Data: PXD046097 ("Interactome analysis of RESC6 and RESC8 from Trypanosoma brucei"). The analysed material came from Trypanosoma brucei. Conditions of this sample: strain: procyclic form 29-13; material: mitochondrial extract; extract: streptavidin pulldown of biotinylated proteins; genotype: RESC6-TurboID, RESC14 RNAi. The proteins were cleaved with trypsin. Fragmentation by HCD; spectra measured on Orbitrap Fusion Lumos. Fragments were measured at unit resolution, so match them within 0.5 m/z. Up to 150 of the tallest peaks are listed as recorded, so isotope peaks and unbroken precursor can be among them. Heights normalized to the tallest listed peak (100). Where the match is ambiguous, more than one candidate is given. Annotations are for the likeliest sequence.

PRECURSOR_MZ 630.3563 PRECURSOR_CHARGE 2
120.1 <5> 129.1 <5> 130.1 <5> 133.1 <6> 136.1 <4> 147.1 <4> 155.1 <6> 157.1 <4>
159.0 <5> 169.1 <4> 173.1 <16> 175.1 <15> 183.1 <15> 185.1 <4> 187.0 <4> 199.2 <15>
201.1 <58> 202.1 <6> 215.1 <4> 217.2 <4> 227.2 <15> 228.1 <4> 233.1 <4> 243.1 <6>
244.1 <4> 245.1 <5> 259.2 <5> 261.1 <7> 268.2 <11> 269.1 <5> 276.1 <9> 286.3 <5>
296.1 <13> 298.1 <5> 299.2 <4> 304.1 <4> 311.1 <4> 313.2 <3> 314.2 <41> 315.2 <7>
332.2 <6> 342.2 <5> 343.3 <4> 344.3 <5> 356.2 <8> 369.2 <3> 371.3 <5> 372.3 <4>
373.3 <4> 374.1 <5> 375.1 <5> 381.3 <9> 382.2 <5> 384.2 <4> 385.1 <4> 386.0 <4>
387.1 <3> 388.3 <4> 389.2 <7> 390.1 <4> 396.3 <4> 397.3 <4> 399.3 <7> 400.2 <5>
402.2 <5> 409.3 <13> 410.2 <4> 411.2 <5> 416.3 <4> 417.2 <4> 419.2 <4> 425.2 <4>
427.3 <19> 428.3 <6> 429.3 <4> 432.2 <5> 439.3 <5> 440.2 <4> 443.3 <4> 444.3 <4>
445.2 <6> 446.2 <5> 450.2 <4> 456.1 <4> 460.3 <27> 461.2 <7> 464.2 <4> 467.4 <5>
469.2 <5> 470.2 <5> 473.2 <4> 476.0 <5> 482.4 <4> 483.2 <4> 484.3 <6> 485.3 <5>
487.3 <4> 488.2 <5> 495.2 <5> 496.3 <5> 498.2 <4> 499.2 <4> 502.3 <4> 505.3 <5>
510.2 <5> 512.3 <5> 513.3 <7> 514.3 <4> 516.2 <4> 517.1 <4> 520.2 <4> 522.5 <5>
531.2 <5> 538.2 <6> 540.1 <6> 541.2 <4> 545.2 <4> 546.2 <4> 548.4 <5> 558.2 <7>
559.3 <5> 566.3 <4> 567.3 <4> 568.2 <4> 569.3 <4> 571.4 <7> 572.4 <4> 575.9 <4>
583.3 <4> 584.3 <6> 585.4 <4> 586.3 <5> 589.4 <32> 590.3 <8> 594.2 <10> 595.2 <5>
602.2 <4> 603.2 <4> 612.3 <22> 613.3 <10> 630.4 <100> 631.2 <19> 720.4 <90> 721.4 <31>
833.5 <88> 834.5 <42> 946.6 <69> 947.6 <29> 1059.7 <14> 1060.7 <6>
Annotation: 175.1 [y1 +R] | 276.1 [y2 +T] | 389.2 [y3 +L] | 460.3 [y4 +A] | 589.4 [y5 +E] | 720.4 [y6 +M] | 833.5 [y7 +L] | 946.6 [y8 +L] | 1059.7 [y9 +I] | 201.1 [b2 +EA] | 314.2 [b3 +I] | 427.3 [b4 +L] | 371.3 [y3-H2O] | 443.3 [y4-NH3] | 183.1 [b2-H2O] | 296.1 [b3-H2O] | 409.3 [b4-H2O] | 173.1 [a2] | 399.3 [a4] | 410.2 [b4-H2O 13C] | 428.3 [b4 13C] | 461.2 [y4 13C] | 590.3 [y5 13C] | 721.4 [y6 13C] | 834.5 [y7 13C] | 947.6 [y8 13C] | 1060.7 [y9 13C]
Best hit: EAILLMEALTR [99%]
Modifications: none | Error: +2.0 ppm | Bond coverage: 9 of 10 | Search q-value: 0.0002 | Protein: RNA-editing substrate-binding complex 6 protein domain-containing protein (Tb11.01.8430, Q381B6) | Residues the ladder does not order: E1-A2